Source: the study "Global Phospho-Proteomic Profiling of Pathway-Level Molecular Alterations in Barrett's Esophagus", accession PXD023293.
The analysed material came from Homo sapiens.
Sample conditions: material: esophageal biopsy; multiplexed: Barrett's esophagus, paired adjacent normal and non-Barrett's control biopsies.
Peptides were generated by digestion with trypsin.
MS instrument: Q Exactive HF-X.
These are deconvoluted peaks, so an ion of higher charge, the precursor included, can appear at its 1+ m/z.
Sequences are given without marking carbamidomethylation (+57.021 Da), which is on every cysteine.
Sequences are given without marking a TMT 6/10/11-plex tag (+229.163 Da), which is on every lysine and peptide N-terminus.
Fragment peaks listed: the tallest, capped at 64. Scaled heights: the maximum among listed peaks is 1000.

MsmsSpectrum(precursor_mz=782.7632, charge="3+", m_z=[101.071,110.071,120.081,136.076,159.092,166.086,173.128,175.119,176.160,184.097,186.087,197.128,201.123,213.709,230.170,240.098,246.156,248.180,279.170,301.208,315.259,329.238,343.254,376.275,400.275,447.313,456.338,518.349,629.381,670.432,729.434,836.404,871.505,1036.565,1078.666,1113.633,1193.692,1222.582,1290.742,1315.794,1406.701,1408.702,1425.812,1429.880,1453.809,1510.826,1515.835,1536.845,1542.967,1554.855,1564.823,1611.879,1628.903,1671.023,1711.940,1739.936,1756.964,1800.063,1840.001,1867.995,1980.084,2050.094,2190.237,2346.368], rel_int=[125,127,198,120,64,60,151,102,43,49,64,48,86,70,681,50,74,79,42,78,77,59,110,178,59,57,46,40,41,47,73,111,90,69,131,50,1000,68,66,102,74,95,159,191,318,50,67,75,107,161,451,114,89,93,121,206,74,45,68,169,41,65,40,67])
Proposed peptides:
* AVTGYKDPYTGQQISLF (almost certain, 99%)
Modifications: only the fixed ones; Calculated monoisotopic mass: 2345.2673 Da; Backbone bonds with an ion: 12 of 16; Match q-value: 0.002; From protein: Plectin (PLEC, Q15149); Protein's organism: Homo sapiens; Cleavage: one end was not made by the enzyme
Labelled peaks:
101.071  imm(Q)
120.081  imm(F)
136.076  imm(Y)
166.086  y1
230.170  tag ion
279.170  y2
301.208  b1
400.275  b2
1078.666  b6
1193.692  b7
1290.742  b8
1425.812  a9
1453.809  b9
1536.845  b10-H2O
1554.855  b10
1611.879  b11
1711.940  a12
1739.936  b12
1840.001  a13
1867.995  b13
2050.094  b15-H2O